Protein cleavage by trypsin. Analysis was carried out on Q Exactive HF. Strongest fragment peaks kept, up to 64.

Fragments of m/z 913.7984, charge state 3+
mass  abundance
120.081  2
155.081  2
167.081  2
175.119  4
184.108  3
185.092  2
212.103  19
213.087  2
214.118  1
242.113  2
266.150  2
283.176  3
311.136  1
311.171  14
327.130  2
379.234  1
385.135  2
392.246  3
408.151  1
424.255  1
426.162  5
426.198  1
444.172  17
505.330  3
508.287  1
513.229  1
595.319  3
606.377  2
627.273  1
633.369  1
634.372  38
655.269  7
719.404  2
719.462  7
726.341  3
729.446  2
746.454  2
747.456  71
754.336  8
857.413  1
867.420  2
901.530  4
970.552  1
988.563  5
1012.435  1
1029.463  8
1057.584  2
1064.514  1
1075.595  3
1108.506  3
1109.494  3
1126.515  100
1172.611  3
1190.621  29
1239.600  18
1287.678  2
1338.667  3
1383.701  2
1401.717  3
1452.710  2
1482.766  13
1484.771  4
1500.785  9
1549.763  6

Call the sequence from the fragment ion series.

Precursor m/z 913.7984, charge 3+, neutral mass 2738.373 Da.

Beginning at water plus a proton (19.018), read the y ions from the C-terminus:
y1 175.119: +156.101 = R
y(n) 508.287: +333.168 = a stretch that the mass alone does not identify
y(n) 595.319: +87.032 = S
y(n) 857.413: +262.094 = possibly D + F, or M + M
y(n) 1029.463: +172.050 = possibly D + G
y(n) 1126.515: +97.052 = P
y(n) 1239.600: +113.085 = L/I
y(n) 1338.667: +99.067 = V
y(n) 1452.710: +114.043 = N
y(n) 1549.763: +97.053 = P
Going from the last y ion to the whole peptide (MH+): 1189.62 = a stretch that the mass alone does not identify

The b ions, taken from the N-terminus, build up from a proton (1.007):
b1 392.246: +391.239 = S with the terminal +304.21
b2 505.330: +113.084 = L/I
b3 634.372: +129.042 = E
b4 747.456: +113.084 = L/I
b6 901.530: +154.074 = possibly G + P
b7 988.563: +87.033 = S
b8 1075.595: +87.032 = S
b9 1190.621: +115.026 = D
b10 1287.678: +97.057 = P
b11 1401.717: +114.039 = N
b12 1500.785: +99.068 = V

That gives [+304.2071]-SLEL(154.074 Da)SSDPNVLP(172.050 Da)(262.094 Da)S(333.168 Da)R; these steps do not settle the rest. I and L are not distinguished.

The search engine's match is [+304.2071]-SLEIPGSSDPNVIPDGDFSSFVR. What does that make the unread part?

The gap of 154.074 is PG, calculated 154.074.
The gap of 172.050 is DG, calculated 172.048.
The gap of 262.094 is DF, calculated 262.095.
The gap of 333.168 is SFV, calculated 333.169.
Whole peptide: calculated 2738.372 Da, measured 2738.373.

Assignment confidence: confident, 99%
Annotated peaks: y1 (175.119), y4 (508.287), y5 (595.319), y7 (857.413), y9 (1029.463), y10 (1126.515), y11 (1239.600), y12 (1338.667), y13 (1452.710), y14 (1549.763), b1 (392.246), b2 (505.330), b3 (634.372), b4 (747.456), b6 (901.530), b7 (988.563), b8 (1075.595), b9 (1190.621), b10 (1287.678), b11 (1401.717), b12 (1500.785), y9-NH3 (1012.435), y10-H2O (1108.506), y10-NH3 (1109.494), b4-H2O (729.446), b7-H2O (970.552), b8-H2O (1057.584), b9-H2O (1172.611), b11-H2O (1383.701), b12-H2O (1482.766), a3 (606.377), a4 (719.462), int PG (155.081), int PN-CO (184.108), int DP-CO (185.092), int PN (212.103), int DP (213.087), int NV (214.118), int PGS (242.113), int PNV (311.171), int DPN (327.130), int PDGD (385.135), int PNVI (424.255), int DPNV (426.198), int PGSSD (444.172), imm(F) (120.081)